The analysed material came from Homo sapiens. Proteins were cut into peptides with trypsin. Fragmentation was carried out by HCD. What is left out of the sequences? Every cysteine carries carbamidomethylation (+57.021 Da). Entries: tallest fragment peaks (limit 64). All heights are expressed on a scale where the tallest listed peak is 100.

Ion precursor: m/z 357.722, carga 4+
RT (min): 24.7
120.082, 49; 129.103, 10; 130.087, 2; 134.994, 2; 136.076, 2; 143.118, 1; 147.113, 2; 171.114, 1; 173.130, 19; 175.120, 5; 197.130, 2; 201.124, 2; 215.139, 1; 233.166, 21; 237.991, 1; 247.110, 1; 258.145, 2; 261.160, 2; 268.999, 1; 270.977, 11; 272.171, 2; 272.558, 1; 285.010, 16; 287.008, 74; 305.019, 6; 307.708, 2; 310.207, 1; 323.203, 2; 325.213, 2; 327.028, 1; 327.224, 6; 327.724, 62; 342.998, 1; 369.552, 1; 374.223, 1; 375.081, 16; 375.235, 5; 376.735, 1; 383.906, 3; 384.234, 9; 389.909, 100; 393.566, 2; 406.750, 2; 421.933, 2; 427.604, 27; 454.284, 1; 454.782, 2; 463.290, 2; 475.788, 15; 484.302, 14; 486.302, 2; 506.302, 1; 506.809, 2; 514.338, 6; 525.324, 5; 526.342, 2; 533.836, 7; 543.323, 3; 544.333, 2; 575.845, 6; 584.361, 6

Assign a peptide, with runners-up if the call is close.
FITVSKRAPRPR
Probability correct: 0.99
Close rivals: none

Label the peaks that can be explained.
imm(F)	120.082
internal TV-CO	173.130
y(1)+	175.120
internal IT-H2O	197.130
internal TV	201.124
internal IT	215.139
a(2)+	233.166
b(2)+	261.160
y(2)+	272.171
y(8)+++	323.203
y(6)++	376.735
y(10)+++	389.909
y(11)+++	427.604
y(8)-NH3++	475.788
y(8)++	484.302
y(4)+	525.324
y(9)++	533.836
y(10)-NH3++	575.845
y(10)++	584.361

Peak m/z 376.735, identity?
For m/z 376.735, the assignment is y(6)++: the last 6 residues (RAPRPR), charge 2+.